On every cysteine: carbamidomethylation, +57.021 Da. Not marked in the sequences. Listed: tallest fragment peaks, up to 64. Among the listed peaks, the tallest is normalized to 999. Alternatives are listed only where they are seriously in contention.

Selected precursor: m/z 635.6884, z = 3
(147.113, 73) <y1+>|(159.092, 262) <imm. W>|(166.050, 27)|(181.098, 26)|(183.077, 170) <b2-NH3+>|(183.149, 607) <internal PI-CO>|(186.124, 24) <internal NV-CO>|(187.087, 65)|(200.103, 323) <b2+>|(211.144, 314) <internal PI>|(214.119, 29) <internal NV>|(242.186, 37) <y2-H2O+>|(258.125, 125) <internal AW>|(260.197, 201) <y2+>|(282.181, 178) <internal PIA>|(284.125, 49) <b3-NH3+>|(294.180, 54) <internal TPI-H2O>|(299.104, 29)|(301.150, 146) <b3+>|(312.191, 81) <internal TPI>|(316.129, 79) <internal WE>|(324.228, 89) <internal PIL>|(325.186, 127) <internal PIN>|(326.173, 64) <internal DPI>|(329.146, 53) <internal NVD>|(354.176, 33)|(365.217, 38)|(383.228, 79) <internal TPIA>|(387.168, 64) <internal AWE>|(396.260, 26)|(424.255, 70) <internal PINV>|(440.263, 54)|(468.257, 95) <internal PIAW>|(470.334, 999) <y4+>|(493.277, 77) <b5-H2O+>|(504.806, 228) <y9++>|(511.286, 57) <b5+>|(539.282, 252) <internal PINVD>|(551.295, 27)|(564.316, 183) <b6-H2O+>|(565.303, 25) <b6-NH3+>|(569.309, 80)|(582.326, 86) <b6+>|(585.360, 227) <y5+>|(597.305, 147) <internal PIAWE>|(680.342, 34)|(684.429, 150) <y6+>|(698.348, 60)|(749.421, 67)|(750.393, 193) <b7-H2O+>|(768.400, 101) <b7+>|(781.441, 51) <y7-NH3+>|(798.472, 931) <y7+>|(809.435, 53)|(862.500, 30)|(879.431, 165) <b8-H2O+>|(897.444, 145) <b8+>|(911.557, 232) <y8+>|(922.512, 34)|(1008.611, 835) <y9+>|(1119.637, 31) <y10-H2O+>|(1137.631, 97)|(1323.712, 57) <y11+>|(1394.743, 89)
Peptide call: AQTPIAWEPINVDPILK, probability 0.99
Molecular formula: C89H141N21O25 | Calculated mass: 1904.0407 Da | Error: +1.4 ppm | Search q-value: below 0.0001 | Protein match: Isocitrate dehydrogenase [NAD] subunit 2, mitochondrial (SMACR_00855, A0A8S9A8N9) | Termini: one end was not made by the enzyme

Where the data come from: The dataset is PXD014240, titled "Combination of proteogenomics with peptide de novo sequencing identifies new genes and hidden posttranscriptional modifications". The sample material stems from Sordaria macrospora. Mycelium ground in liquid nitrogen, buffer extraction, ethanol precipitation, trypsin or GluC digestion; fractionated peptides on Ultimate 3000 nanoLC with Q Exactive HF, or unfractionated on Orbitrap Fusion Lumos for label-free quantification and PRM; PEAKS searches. Recorded for this sample: strain: R19027 (wild type); genotype: wild type; genome: PRJNA391581; material: mycelium; time: 7 days; medium: BMM liquid medium; method: trypsin digestion, pH 8. Protein digestion was performed with trypsin.